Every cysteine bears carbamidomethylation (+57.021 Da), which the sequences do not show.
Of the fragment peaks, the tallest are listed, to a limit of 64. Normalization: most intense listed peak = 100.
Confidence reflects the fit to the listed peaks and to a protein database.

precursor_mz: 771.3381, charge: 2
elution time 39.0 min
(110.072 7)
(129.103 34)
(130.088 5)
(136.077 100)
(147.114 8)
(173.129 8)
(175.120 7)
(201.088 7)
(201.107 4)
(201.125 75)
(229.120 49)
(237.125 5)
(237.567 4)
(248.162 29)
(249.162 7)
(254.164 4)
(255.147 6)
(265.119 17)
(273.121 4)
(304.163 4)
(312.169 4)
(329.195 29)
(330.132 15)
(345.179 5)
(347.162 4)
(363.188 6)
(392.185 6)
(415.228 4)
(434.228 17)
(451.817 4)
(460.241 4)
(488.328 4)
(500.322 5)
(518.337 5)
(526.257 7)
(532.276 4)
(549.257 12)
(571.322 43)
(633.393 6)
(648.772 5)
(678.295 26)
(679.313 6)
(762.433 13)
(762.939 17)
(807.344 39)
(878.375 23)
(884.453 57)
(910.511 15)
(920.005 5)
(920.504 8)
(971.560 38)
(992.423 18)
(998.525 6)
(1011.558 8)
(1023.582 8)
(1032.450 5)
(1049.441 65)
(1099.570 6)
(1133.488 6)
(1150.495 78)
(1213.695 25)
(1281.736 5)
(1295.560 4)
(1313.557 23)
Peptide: DLYTGNAEEDADTK
Confidence in the match: very high
Mods: none
Formula: C63H96N16O29
Precursor error: +5.7 ppm
Bonds covered: 12 of 13
Stretches of unproven order: D1-L2
Peak assignments: {"136.077": "imm. Y", "1150.495": "y11", "201.125": "a2", "1049.441": "y10", "229.120": "b2", "807.344": "y7", "129.103": "y1-H2O", "248.162": "y2", "678.295": "y6", "1313.557": "y12", "878.375": "y8", "992.423": "y9", "434.228": "y4", "265.119": "int YT", "330.132": "int AEE", "549.257": "y5", "147.114": "y1", "201.088": "int AE", "392.185": "b3", "363.188": "y3", "237.125": "int YT-CO", "345.179": "y3-H2O", "648.772": "y12-NH3²⁺", "130.088": "y1-NH3", "1295.560": "y12-H2O", "273.121": "int TGN"}

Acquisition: Sample from Homo sapiens. Method used for fragmentation: HCD.